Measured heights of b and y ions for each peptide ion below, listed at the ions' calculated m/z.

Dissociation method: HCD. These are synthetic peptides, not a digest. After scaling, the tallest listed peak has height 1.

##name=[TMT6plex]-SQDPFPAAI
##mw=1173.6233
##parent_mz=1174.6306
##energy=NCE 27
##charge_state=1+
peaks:
(317.202,0.02) <b1>
(371.229,0.08) <y4>
(445.261,0.06) <b2>
(518.297,0.01) <y5>
(560.288,1.00) <b3>
(615.350,0.07) <y6>
(657.341,0.04) <b4>
(730.377,0.02) <y7>
(804.409,0.46) <b5>
(858.436,0.01) <y8>
(901.462,0.02) <b6>
(972.499,0.14) <b7>
(1043.536,0.18) <b8>

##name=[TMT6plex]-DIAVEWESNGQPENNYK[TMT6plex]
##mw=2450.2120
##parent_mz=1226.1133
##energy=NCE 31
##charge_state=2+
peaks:
(345.197,0.49) <b1>
(376.276,0.37) <y1>
(458.281,0.35) <b2>
(529.318,0.71) <b3>
(539.339,0.19) <y2>
(628.387,0.65) <b4>
(653.382,0.23) <y3>
(757.429,0.86) <b5>
(767.425,0.19) <y4>
(896.468,0.03) <y5>
(943.509,0.24) <b6>
(993.520,1.00) <y6>
(1072.551,0.30) <b7>
(1121.579,0.07) <y7>
(1159.583,0.09) <b8>
(1178.600,0.14) <y8>
(1273.626,0.09) <b9>
(1292.643,0.09) <y9>
(1330.648,0.04) <b10>
(1379.675,0.14) <y10>
(1458.706,0.13) <b11>
(1508.718,0.05) <y11>

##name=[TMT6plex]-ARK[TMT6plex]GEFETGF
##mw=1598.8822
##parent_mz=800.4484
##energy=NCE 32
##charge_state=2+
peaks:
(166.086,0.06) <y1>
(223.108,0.04) <y2>
(301.207,0.04) <b1>
(324.155,0.04) <y3>
(457.308,0.06) <b2>
(500.819,0.40) <b5^2>
(574.353,0.12) <b6^2>
(638.874,1.00) <b7^2>
(650.348,0.04) <y9^2>
(689.398,0.37) <b8^2>
(717.909,0.43) <b9^2>
(1000.630,0.05) <b5>
(1143.588,0.13) <y8>
(1276.741,0.11) <b7>

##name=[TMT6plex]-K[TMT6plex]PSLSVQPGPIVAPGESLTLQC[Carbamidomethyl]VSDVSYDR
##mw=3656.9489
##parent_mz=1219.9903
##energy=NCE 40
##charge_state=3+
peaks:
(175.119,0.30) <y1>
(290.146,0.03) <y2>
(294.218,0.02) <b1^2>
(386.260,0.05) <b3^2>
(442.802,0.10) <b4^2>
(453.209,0.04) <y3>
(486.318,0.39) <b5^2>
(535.852,0.26) <b6^2>
(540.241,0.10) <y4>
(587.428,1.00) <b1>
(599.882,0.79) <b7^2>
(639.310,0.49) <y5>
(648.408,0.03) <b8^2>
(676.919,0.29) <b9^2>
(684.481,0.01) <b2>
(725.445,0.05) <b10^2>
(754.337,0.06) <y6>
(771.513,0.07) <b3>
(781.987,0.05) <b11^2>
(831.521,0.02) <b12^2>
(841.369,0.11) <y7>
(884.597,0.16) <b4>
(940.437,0.06) <y8>
(971.629,0.38) <b5>
(1070.697,0.34) <b6>
(1100.468,0.11) <y9>
(1198.756,0.60) <b7>
(1228.526,0.08) <y10>
(1295.809,0.02) <b8>
(1341.610,0.08) <y11>
(1352.830,0.06) <b9>
(1442.658,0.06) <y12>
(1555.742,0.02) <y13>
(1642.774,0.03) <y14>
(1828.838,0.01) <y16>
(1925.891,0.03) <y17>
(1996.928,0.01) <y18>

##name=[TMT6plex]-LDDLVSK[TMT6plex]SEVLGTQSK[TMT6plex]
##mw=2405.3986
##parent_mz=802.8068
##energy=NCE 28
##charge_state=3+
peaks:
(573.308,0.67) <b3>
(723.416,0.67) <b9^2>
(749.435,0.67) <y5>
(772.950,0.67) <b10^2>
(829.492,1.00) <b11^2>
(917.556,0.67) <y13^2>

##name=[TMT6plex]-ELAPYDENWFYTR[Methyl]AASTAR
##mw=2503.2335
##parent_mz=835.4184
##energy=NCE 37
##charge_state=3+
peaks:
(175.119,0.55) <y1>
(246.156,0.05) <y2>
(347.204,0.03) <y3>
(359.213,0.63) <b1>
(373.717,0.04) <y7^2>
(434.236,0.07) <y4>
(472.297,0.54) <b2>
(505.273,0.10) <y5>
(505.773,0.02) <y9^2>
(543.334,1.00) <b3>
(576.310,0.24) <y6>
(579.307,0.03) <y10^2>
(640.387,0.01) <b4>
(672.346,0.05) <y11^2>
(729.368,0.21) <y12^2>
(793.889,0.46) <y13^2>
(803.450,0.12) <b5>
(851.403,0.03) <y14^2>
(918.477,0.26) <b6>
(932.934,0.04) <y15^2>
(981.461,0.28) <y16^2>
(1000.491,0.02) <b14^2>
(1016.979,0.12) <y17^2>
(1047.520,0.12) <b7>
(1073.521,0.13) <y18^2>
(1079.526,0.02) <b16^2>
(1130.050,0.04) <b17^2>
(1161.562,0.22) <b8>
(1165.568,0.07) <b18^2>
(1347.642,0.03) <b9>